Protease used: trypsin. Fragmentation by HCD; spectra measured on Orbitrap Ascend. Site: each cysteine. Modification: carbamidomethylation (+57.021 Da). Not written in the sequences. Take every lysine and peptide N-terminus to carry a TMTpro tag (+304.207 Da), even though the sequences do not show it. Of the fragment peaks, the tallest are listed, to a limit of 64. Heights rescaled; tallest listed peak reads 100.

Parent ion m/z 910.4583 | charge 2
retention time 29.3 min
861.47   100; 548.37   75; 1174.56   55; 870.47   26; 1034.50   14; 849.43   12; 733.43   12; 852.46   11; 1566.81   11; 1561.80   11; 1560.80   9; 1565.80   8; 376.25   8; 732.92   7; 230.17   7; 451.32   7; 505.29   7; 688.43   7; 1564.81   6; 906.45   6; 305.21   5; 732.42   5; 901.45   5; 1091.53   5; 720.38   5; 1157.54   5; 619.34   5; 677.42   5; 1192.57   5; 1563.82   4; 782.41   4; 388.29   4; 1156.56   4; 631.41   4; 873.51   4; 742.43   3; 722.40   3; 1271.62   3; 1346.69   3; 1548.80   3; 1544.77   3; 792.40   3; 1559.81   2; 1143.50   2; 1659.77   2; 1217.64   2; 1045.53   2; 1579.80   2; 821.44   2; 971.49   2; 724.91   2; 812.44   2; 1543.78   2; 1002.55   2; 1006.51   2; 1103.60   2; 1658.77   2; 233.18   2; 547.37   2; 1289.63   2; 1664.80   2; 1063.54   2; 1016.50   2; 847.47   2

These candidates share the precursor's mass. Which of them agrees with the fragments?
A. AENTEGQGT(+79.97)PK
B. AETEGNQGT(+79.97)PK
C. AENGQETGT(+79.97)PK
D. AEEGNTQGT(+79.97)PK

It is A, AENTEGQGT(+79.97)PK. Series b and y, matched ions: 11 for A, 8 for B, 8 for C and 7 for D.

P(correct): 99%
Peak identities: 305.21 is whole tag | 376.25 is b1 | 451.32 is y1 | 505.29 is b2 | 548.37 is y2 | 619.34 is b3 | 631.41 is y3-H3PO4 | 688.43 is y4-H3PO4 | 720.38 is b4 | 821.44 is a5 | 849.43 is b5 | 861.47 is precursor-H3PO4++ | 873.51 is y6-H3PO4 | 901.45 is precursor-H2O++ | 906.45 is b6 | 971.49 is y6 | 1002.55 is y7-H3PO4 | 1006.51 is a7 | 1016.50 is b7-H2O | 1034.50 is b7 | 1063.54 is a8 | 1091.53 is b8 | 1103.60 is y8-H3PO4 | 1174.56 is b9-H3PO4 | 1217.64 is y9-H3PO4 | 1271.62 is b10-H3PO4 | 1346.69 is y10-H3PO4